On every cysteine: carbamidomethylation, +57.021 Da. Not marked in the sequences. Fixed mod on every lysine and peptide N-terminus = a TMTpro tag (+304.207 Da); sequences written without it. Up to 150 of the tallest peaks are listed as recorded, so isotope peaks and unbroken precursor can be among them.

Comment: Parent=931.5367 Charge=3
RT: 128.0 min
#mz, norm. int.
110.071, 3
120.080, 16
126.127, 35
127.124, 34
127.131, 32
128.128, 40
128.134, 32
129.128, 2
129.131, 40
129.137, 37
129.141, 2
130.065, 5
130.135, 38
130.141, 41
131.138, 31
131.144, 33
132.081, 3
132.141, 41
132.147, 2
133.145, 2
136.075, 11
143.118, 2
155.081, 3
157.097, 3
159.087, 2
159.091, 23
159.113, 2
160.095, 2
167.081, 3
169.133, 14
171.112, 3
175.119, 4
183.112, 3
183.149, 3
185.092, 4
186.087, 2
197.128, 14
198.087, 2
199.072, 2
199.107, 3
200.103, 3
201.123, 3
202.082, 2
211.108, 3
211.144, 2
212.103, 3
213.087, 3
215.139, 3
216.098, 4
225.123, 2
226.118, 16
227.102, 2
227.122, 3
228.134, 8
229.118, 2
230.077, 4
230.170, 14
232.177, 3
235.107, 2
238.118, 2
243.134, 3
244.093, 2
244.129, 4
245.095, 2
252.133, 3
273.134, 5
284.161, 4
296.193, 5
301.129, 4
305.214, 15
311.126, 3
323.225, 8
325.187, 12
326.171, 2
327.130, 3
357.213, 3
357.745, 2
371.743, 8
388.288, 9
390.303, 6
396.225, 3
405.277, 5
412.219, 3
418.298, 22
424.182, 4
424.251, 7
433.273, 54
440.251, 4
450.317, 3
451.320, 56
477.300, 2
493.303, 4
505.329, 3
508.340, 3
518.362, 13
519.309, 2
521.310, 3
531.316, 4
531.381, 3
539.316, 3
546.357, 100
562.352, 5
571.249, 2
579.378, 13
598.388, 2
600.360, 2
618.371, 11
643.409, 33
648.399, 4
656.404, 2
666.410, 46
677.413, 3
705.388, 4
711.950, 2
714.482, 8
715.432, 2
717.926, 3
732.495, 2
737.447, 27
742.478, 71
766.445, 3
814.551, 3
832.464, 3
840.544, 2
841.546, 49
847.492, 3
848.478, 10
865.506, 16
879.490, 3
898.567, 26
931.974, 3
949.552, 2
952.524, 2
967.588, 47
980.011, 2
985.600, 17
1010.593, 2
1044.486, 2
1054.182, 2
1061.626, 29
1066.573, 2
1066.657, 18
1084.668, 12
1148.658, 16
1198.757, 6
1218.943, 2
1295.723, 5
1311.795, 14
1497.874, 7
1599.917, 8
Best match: QIPVVGSVLNWFSPVQASQK (prob. 99%)
Mods: only the fixed ones; Intensity explained: 83%; Bonds covered: 17 of 19; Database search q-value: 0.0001; From protein: Pyridoxal-dependent decarboxylase domain-containing protein 1 (Pdxdc1, Q99K01); Precursor neutral mass: 2791.588 Da; Stretches of unproven order: L9-N10, P14-V15
Fragment annotation:
y1: 451.320
y2: 579.378
y3: 666.410
y4: 737.447
y5: 865.506
y7: 1061.626
y7(2+): 531.316
y8: 1148.658
y9: 1295.723
b1: 433.273
b2: 546.357
b3: 643.409
b4: 742.478
b5: 841.546
b6: 898.567
b7: 985.600
b8: 1084.668
b10: 1311.795
b11: 1497.874
y2-17: 562.352
y3-18: 648.399
y5-18: 847.492
y5-17: 848.478
y5-18(2+): 424.251
b7-18: 967.588
b8-18: 1066.657
a1: 405.277
a2: 518.362
a4: 714.482
VG internal: 157.097
SP-18 internal: 167.081
PV-28 internal: 169.133
IP-28 internal: 183.149
SP internal: 185.092
PV internal: 197.128
SQ-18 internal: 198.087
QA internal: 200.103
IP internal: 211.144
SQ internal: 216.098
VGS-18 internal: 226.118
LN internal: 228.134
FS internal: 235.107
VGS internal: 244.129
NW-28 internal: 273.134
SPV internal: 284.161
NW internal: 301.129
PVQ internal: 325.187
GSVL internal: 357.213
PVQA internal: 396.225
SPVQ internal: 412.219
PVVGS internal: 440.251
PVVGSV internal: 539.316
F immonium: 120.080
W immonium: 159.091
intact tag: 305.214
reporter: 126.127
reporter: 127.124
reporter: 127.131
reporter: 128.128
reporter: 128.134
reporter: 129.128
reporter: 129.131
reporter: 129.137
reporter: 129.141
reporter: 130.135
reporter: 130.141
reporter: 131.138
reporter: 131.144
reporter: 132.141
reporter: 132.147
reporter: 133.145
W immonium isotope: 160.095
VGS-18 internal isotope: 227.122

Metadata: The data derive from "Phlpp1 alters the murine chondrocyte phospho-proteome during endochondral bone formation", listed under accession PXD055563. Origin (species): Mus musculus. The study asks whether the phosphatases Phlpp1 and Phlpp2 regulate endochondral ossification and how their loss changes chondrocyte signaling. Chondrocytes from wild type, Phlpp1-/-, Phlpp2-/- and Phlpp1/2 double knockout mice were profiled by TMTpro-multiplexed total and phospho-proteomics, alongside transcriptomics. Experimental condition: material: chondrocytes; extract: total protein (unenriched); fraction: 07. The peptides result from digestion with trypsin. MS instrument: Orbitrap Fusion Lumos.